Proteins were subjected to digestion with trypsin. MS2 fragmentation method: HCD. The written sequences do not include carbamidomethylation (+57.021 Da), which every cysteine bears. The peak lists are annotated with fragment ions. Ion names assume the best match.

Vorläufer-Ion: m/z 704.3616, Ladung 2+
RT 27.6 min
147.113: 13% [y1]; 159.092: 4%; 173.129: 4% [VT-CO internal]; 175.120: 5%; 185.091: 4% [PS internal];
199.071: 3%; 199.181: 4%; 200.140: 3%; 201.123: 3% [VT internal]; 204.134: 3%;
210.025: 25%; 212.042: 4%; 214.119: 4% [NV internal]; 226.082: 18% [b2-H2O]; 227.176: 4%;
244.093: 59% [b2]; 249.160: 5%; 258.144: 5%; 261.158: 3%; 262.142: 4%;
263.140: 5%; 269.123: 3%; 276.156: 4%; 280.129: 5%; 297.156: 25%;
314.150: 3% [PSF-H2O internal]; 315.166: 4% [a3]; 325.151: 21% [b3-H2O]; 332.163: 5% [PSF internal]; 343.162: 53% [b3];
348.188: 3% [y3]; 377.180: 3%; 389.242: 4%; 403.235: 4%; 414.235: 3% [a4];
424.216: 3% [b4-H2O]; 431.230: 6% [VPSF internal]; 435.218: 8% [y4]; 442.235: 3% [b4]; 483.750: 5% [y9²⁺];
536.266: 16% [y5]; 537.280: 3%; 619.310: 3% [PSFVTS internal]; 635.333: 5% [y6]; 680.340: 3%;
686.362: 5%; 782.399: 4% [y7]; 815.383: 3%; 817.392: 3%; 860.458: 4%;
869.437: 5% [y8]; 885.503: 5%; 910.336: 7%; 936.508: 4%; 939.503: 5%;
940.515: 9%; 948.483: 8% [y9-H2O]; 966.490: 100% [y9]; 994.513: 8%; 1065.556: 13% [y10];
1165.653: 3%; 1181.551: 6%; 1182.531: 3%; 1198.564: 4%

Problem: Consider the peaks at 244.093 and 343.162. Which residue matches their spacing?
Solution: Subtraction gives 99.069, which matches the residue mass of valine (V) (99.068).

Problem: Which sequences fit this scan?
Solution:
1) ENVVPSFVTSNSK | 0.99

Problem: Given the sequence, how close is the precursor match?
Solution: Against the calculated m/z of 704.3594, the error is +3.2 ppm.

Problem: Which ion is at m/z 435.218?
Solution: At m/z 435.218 the ion is y4, which denotes the last 4 residues (SNSK), charge 1+.